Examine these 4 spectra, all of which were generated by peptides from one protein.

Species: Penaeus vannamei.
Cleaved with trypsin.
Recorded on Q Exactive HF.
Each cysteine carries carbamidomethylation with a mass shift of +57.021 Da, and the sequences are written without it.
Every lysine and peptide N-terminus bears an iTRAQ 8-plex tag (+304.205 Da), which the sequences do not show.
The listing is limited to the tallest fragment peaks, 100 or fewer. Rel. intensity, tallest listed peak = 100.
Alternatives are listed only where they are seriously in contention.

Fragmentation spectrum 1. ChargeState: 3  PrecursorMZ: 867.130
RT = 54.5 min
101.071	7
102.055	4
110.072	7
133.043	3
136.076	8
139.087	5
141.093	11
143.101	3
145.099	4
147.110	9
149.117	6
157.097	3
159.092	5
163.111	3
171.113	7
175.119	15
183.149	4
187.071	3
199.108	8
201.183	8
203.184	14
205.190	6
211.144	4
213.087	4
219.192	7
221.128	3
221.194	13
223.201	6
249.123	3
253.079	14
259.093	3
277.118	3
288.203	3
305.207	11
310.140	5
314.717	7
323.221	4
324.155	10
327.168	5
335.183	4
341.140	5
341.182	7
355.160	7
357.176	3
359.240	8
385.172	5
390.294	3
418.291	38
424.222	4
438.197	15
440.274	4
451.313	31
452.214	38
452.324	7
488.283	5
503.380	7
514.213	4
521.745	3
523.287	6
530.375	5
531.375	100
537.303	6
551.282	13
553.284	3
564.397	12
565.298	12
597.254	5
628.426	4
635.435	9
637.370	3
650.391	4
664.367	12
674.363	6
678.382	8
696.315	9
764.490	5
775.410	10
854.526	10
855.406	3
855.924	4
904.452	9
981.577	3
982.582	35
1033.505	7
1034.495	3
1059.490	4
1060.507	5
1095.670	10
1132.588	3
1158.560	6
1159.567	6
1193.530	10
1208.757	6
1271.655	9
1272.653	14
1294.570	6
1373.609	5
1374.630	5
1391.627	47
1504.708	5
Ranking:
1) LLPPEQILPTCEETWEAIR	0.99
Assigned peaks: y_1 +R 175.119, y_2 +I 288.203, y_3 +A 359.240, y_4 +E 488.283, y_5 +W 674.363, y_6 +T 775.410, y_7 +E 904.452, y_9 +CE 1193.530, y_10 +T 1294.570, y_11 +P 1391.627, y_11²⁺ 696.315, y_12 +L 1504.708, b_5 854.526, b_6 +Q 982.582, b_7 +I 1095.670, b_8 +L 1208.757, y_11-H2O 1373.609, int PT-CO 171.113, int LP-CO 183.149, int PT 199.108, int LP 211.144, int EE 259.093, int PPE 324.155, int PEQ 355.160, int PPEQ 452.214, int PPEQI 565.298, int PPEQIL 678.382, imm. Q 101.071, imm. E 102.055, imm. C(cam) 133.043, imm. W 159.092

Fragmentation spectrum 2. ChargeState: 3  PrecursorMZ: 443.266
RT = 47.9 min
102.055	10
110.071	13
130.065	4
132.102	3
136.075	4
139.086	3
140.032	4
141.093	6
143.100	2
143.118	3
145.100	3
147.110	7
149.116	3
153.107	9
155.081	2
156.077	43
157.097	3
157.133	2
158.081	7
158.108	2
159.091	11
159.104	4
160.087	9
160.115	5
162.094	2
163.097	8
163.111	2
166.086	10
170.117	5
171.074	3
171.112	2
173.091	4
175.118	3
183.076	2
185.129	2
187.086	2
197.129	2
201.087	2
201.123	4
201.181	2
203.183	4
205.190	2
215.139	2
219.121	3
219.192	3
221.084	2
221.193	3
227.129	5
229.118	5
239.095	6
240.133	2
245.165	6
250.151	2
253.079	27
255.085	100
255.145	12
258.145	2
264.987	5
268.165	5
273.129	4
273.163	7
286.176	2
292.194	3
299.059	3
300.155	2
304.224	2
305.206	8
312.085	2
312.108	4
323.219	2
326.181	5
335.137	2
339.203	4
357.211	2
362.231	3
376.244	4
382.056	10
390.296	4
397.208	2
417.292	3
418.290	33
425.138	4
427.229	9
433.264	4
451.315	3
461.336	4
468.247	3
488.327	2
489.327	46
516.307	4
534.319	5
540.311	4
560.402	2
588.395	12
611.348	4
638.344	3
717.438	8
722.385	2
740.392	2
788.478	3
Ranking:
1) LAVEALTAVH	0.99
Assigned peaks: y_1 +H 156.077, y_2 +V 255.145, y_3 +A 326.181, y_4 +T 427.229, y_5 +L 540.311, y_6 +A 611.348, y_7 +E 740.392, b_1 +L 418.290, b_2 +A 489.327, b_3 +V 588.395, b_4 +E 717.438, b_5 +A 788.478, y_7-H2O 722.385, a_1 390.296, a_2 461.336, a_3 560.402, int ALT-H2O 268.165, int ALT 286.176, int AVE 300.155, int ALTA 357.211, imm. E 102.055, imm. H 110.071

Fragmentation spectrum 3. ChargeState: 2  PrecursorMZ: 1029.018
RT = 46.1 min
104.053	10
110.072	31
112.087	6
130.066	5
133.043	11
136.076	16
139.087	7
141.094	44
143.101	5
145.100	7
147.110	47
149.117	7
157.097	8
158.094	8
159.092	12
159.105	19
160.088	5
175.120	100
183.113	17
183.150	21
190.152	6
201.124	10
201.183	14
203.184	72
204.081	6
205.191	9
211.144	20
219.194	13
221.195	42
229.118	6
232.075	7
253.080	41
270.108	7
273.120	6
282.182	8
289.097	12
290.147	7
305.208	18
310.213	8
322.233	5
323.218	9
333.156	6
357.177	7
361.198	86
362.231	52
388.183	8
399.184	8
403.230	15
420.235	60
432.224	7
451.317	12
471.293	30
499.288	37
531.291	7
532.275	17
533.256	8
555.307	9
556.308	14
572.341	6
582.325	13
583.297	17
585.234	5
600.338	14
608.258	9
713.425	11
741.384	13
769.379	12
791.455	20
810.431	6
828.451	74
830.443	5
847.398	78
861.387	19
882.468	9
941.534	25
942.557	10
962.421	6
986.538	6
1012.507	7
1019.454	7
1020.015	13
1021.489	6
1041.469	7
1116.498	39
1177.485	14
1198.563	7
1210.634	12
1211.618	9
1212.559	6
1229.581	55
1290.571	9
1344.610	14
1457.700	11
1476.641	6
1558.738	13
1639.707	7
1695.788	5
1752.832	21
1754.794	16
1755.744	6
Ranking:
1) GHTLDLPGDWEELDR	0.99
Assigned peaks: y_1 +R 175.120, y_2 +D 290.147, y_3 +L 403.230, y_4 +E 532.275, y_6 +WE 847.398, y_7 +D 962.421, y_8 +G 1019.454, y_9 +P 1116.498, y_10 +L 1229.581, y_11 +D 1344.610, y_12 +L 1457.700, y_13 +T 1558.738, y_14 +H 1695.788, b_1 +G 362.231, b_2 +H 499.288, b_3 +T 600.338, b_4 +L 713.425, b_5 +D 828.451, b_6 +L 941.534, b_9 +PGD 1210.634, y_1-NH3 158.094, y_2-NH3 273.120, y_10-NH3 1212.559, b_3-H2O 582.325, b_5-H2O 810.431, a_2 471.293, a_3 572.341, p-H2O²⁺ 1020.015, int LP-CO 183.150, int LD-CO 201.124, int LP 211.144, int LD 229.118, int PGD 270.108, int PGDWE 585.234, imm. H 110.072, imm. R-NH3 112.087, imm. W 159.092

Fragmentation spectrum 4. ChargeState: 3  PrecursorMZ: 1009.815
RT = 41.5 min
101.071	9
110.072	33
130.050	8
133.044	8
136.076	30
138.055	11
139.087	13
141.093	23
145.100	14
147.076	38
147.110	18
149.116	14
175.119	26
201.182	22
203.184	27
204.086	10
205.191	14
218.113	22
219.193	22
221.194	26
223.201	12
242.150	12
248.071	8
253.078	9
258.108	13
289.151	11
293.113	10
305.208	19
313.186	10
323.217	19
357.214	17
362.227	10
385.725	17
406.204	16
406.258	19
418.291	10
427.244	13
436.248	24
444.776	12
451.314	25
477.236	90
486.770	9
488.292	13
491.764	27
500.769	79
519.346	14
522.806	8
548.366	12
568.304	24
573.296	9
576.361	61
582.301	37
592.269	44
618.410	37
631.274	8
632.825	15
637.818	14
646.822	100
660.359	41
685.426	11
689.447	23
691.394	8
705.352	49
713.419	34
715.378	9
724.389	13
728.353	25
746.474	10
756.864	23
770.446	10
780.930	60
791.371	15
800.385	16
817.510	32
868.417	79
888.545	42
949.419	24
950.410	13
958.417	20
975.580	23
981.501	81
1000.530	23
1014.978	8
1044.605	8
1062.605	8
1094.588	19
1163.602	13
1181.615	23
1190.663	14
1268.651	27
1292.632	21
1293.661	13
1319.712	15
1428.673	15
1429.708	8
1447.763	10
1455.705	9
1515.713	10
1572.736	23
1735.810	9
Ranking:
1) TAVHGTEYEYGSCSSILYLDAGSSR	0.99
Assigned peaks: y_1 +R 175.119, y_4 +GSS 406.204, y_5 +A 477.236, y_6 +D 592.269, y_7 +L 705.352, y_8 +Y 868.417, y_9 +L 981.501, y_10 +I 1094.588, y_11 +S 1181.615, y_12 +S 1268.651, y_13 +C 1428.673, y_14 +S 1515.713, y_15 +G 1572.736, y_16 +Y 1735.810, b_1 +T 406.258, b_3 +AV 576.361, b_4 +H 713.419, b_4²⁺ 357.214, b_5 +G 770.446, b_5²⁺ 385.725, b_6²⁺ +T 436.248, b_7 +E 1000.530, b_7²⁺ 500.769, b_8 +Y 1163.602, b_8²⁺ 582.301, b_9 +E 1292.632, b_9²⁺ 646.822, b_10 +Y 1455.705, b_10²⁺ 728.353, b_11²⁺ +G 756.864, b_12²⁺ +S 800.385, b_6-H2O²⁺ 427.244, b_7-H2O²⁺ 491.764, b_8-H2O²⁺ 573.296, b_9-H2O²⁺ 637.818, b_12-H2O²⁺ 791.371, b_15-H2O²⁺ 958.417, b_16-H2O²⁺ 1014.978, a_3 548.366, a_4 685.426, int SC 248.071, int EY 293.113, imm. H 110.072, imm. C(cam) 133.044, imm. Y 136.076

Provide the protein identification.
Carboxypeptidase B (C7M84_014289, A0A423STW6).

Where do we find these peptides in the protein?
GHTLDLPGDWEELDR (64-78), LAVEALTAVH (82-91), TAVHGTEYEYGSCSSILYLDAGSSR (88-112), LLPPEQILPTCEETWEAIR (138-156).

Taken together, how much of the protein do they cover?
They cover 39% of the protein, 65 of its 165 residues.